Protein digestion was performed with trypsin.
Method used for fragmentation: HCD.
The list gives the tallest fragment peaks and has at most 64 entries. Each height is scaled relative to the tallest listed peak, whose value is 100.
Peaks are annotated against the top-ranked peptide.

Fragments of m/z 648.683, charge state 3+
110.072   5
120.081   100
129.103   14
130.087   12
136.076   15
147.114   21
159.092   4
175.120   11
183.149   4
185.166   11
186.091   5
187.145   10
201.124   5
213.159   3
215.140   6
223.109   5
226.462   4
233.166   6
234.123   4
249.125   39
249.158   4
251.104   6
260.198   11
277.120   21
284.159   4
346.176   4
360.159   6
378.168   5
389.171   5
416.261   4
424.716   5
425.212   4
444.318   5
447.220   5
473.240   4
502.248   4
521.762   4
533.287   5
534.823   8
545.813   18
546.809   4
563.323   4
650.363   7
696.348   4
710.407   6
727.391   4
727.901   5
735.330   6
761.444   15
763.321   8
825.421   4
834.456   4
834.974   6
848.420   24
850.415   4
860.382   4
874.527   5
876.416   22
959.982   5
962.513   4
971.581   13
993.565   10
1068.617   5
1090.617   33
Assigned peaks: -
Putative IDs: no confident match
Measured neutral mass: 1943.027 Da